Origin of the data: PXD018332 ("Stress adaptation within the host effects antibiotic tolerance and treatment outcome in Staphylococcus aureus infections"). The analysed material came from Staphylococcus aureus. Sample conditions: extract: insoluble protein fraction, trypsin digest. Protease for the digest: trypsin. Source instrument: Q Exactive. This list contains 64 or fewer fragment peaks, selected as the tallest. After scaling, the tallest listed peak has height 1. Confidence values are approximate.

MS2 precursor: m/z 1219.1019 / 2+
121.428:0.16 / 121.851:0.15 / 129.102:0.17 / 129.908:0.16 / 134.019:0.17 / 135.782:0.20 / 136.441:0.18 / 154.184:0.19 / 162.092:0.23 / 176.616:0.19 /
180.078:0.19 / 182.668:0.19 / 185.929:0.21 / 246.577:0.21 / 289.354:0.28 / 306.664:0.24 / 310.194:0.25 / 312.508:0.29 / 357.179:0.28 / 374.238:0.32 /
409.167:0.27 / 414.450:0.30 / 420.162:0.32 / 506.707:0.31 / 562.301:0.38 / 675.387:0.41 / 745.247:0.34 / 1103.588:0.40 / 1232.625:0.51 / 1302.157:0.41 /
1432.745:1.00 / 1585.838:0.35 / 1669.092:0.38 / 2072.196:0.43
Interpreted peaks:
374.238 → y3 +LNK
562.301 → y5 +GM
675.387 → y6 +L
1103.588 → y10
1232.625 → y11 +E
1432.745 → y13 +SL
357.179 → b3 +DLQ
129.102 → y1-H2O
Hits:
#1 DLQNEYEISLEQSNVLGMLNK, 90%
Molecular formula: C104H169N27O38S | Calculated mass: 2436.1843 Da | Error: +2.0 ppm | Bond coverage: 7 of 20 | Stretches of unproven order: D1-Q3, N4-I8, S9-L10, Q12-V15, G17-M18, L19-K21